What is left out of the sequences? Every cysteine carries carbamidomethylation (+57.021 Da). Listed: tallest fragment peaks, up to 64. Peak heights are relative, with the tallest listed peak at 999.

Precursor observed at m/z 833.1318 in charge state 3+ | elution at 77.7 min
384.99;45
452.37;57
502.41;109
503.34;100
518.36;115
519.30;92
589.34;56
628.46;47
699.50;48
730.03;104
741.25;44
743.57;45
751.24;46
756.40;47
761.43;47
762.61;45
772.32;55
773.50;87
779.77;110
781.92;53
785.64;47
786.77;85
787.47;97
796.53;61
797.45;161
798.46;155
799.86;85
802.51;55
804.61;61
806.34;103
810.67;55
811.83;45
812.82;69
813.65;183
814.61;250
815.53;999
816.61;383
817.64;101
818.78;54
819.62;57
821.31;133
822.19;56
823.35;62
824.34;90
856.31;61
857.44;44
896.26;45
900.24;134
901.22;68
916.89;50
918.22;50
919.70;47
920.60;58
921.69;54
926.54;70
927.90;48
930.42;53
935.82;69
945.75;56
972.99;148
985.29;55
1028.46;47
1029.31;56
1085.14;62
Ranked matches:
1) (+43.01)-TALLDAAGVASLLTTAEAVVTEIPK	35%
2) none of these	65%
Precursor neutral mass: 2496.374 Da
Assignments:
384.99;45 <none>
452.37;57 <none>
502.41;109 <none>
503.34;100 <none>
518.36;115 <none>
519.30;92 <none>
589.34;56 <none>
628.46;47 <b6>
699.50;48 <b7>
730.03;104 <none>
741.25;44 <none>
743.57;45 <none>
751.24;46 <none>
756.40;47 <b8>
761.43;47 <none>
762.61;45 <none>
772.32;55 <none>
773.50;87 <none>
779.77;110 <none>
781.92;53 <none>
785.64;47 <none>
786.77;85 <y15 2+>
787.47;97 <none>
796.53;61 <none>
797.45;161 <none>
798.46;155 <none>
799.86;85 <none>
802.51;55 <none>
804.61;61 <none>
806.34;103 <none>
810.67;55 <none>
811.83;45 <none>
812.82;69 <none>
813.65;183 <none>
814.61;250 <none>
815.53;999 <none>
816.61;383 <none>
817.64;101 <none>
818.78;54 <none>
819.62;57 <none>
821.31;133 <b17 2+>
822.19;56 <none>
823.35;62 <none>
824.34;90 <none>
856.31;61 <none>
857.44;44 <none>
896.26;45 <none>
900.24;134 <y18 2+>
901.22;68 <none>
916.89;50 <none>
918.22;50 <none>
919.70;47 <none>
920.60;58 <none>
921.69;54 <none>
926.54;70 <b10>
927.90;48 <none>
930.42;53 <none>
935.82;69 <none>
945.75;56 <none>
972.99;148 <none>
985.29;55 <none>
1028.46;47 <none>
1029.31;56 <none>
1085.14;62 <y22 2+>

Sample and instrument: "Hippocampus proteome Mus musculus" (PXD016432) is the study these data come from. The sample analysed here came from Mus musculus. The digesting enzyme was trypsin. The spectra come from Orbitrap Fusion ETD, and fragmentation was by CID. Fragment masses are of low resolution, good to about 0.5 m/z.